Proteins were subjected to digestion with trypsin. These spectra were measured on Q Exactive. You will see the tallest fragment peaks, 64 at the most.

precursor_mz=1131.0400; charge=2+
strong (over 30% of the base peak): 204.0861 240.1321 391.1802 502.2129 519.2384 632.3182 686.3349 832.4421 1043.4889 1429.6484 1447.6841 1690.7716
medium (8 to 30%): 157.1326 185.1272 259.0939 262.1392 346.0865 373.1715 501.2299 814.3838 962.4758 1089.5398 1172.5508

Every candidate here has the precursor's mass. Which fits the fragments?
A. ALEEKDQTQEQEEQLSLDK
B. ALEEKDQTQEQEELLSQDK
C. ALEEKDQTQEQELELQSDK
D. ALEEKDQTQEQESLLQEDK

D, peptide ALEEKDQTQEQESLLQEDK.

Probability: 99%
Explained peaks: 157.1326 -> a2+, 185.1272 -> b2+, 259.0939 -> int(EE), 262.1392 -> y2+, 373.1715 -> y3-H2O+, 391.1802 -> y3+, 501.2299 -> y4-H2O+, 502.2129 -> y4-NH3+, 519.2384 -> y4+, 632.3182 -> y5+, 686.3349 -> b6+, 814.3838 -> b7+, 832.4421 -> y7+, 1043.4889 -> b9+, 1089.5398 -> y9+, 1172.5508 -> b10+, 1429.6484 -> b12+, 1447.6841 -> y12+, 1690.7716 -> y14+